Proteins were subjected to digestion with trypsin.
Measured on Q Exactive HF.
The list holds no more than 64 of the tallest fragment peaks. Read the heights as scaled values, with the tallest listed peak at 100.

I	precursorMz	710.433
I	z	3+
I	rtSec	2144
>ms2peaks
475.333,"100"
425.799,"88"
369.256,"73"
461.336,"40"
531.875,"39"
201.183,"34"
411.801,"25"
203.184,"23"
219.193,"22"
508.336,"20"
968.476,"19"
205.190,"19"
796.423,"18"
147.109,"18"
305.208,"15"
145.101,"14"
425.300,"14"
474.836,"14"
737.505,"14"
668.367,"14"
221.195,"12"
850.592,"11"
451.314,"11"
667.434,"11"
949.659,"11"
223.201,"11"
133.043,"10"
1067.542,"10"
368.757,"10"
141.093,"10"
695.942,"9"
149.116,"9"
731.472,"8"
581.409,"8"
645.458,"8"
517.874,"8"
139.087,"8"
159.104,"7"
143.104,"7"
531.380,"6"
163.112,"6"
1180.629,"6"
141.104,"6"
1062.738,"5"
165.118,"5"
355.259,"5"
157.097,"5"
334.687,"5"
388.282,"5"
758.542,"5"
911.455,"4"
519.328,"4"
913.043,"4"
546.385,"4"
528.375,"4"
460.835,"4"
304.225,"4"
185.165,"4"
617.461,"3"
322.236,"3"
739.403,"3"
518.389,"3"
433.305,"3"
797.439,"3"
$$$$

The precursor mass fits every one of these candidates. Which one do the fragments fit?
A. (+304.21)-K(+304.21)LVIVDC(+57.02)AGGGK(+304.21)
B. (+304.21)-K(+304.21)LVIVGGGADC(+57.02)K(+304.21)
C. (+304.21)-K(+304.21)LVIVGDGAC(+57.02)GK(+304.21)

Option C: (+304.21)-K(+304.21)LVIVGDGAC(+57.02)GK(+304.21). The b and y ions that match come to 14 for A, 14 for B and 21 for C.

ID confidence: almost certain, 99%
Peak annotations: 451.31 is y1+; 508.34 is y2+; 668.37 is y3+; 334.69 is y3++; 739.40 is y4+; 796.42 is y5+; 911.46 is y6+; 968.48 is y7+; 1067.54 is y8+; 1180.63 is y9+; 737.51 is b1+; 369.26 is b1++; 850.59 is b2+; 425.80 is b2++; 949.66 is b3+; 475.33 is b3++; 1062.74 is b4+; 531.88 is b4++; 581.41 is b5++; 667.43 is b7++; 695.94 is b8++; 433.31 is y1-H2O+; 157.10 is VG internal; 133.04 is immonium C(cam); 305.21 is tag ion